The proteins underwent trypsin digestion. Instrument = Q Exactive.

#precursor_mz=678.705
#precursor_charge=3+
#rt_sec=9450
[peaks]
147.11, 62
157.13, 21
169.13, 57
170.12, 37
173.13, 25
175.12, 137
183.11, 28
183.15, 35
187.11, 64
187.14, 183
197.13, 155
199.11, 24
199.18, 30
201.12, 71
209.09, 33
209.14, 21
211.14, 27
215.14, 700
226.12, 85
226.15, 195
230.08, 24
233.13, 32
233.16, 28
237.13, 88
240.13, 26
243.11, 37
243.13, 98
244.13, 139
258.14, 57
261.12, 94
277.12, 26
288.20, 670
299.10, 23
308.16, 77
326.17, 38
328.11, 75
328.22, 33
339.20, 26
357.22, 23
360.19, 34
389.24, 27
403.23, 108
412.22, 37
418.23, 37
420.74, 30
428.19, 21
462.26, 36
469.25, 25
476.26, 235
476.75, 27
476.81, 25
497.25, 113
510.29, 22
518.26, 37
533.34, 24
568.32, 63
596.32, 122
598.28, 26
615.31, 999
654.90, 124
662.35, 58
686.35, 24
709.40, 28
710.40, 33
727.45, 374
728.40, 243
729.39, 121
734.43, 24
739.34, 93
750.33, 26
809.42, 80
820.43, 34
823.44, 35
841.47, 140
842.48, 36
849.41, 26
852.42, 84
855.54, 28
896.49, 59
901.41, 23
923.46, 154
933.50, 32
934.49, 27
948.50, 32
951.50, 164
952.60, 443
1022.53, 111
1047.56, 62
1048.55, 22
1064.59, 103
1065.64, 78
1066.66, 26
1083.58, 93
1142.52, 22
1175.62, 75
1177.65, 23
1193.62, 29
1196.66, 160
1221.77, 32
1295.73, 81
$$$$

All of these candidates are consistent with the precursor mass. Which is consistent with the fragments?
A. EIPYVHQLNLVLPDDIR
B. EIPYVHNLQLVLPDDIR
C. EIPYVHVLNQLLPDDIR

The answer is C. Matched b and y ions per candidate: 11 for A, 11 for B and 16 for C.

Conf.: near certain, 99%
Marked peaks:
615.31  y5
215.14  a2
288.20  y2
728.40  y6
476.26  b8++
1196.66  y10
841.47  y7
175.12  y1
596.32  int(PYVHV)
497.25  int(PYVH)
403.23  y3
243.13  b2
261.12  int(PY)
1083.58  y9
237.13  int(VH)
1295.73  y11
308.16  y5++
1175.62  b10-H2O
328.11  int(PDD)
1047.56  b9-H2O
896.49  y15++
326.17  int(LPD)
243.11  int(NQ)
518.26  y4
183.15  int(IP-CO)
820.43  b7-H2O
360.19  int(PYV)
710.40  b12++
933.50  b8-H2O
233.13  int(PY-CO)
1193.62  b10
709.40  int(PYVHVL)
211.14  int(IP)
476.75  y8-NH3++
598.28  y5-NH3
1048.55  b9-NH3
209.14  int(VH-CO)